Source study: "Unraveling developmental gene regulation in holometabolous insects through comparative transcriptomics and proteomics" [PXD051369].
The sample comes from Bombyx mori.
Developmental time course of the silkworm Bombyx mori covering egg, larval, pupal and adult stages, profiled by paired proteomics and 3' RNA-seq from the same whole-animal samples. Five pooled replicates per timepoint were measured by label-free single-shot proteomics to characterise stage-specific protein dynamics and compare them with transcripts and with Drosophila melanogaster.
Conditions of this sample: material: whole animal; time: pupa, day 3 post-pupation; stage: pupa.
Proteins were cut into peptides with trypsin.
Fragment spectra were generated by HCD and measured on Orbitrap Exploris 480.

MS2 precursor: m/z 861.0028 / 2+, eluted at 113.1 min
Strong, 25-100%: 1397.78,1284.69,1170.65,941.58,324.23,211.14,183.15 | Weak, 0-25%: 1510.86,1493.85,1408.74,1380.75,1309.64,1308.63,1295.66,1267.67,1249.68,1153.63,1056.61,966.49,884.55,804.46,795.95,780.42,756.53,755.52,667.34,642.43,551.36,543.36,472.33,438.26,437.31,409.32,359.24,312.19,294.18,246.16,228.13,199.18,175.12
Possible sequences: {"LPIINNDGELVALIAR": "99%"}
Modifications: none | Mass error: +1.6 ppm | Backbone bonds with an ion: 15 of 15 | Organism: Bombyx mori | Precursor neutral mass: 1719.991 Da | Order taken from the database: none
Ion assignments:
y1 175.12
a2 183.15
b2 211.14
internal IN 228.13
y2 246.16
b3 324.23
y3 359.24
a4 409.32
b4 437.31
y4 472.33
y5 543.36
b5 551.36
y6 642.43
y7 755.52
b7 780.42
y15-NH3++ 795.95
y15++ 804.46
y8 884.55
y9 941.58
b9 966.49
y10 1056.61
y11-NH3 1153.63
y11 1170.65
b12 1249.68
y12-NH3 1267.67
y12 1284.69
y13-NH3 1380.75
y13 1397.78
y14-NH3 1493.85
y14 1510.86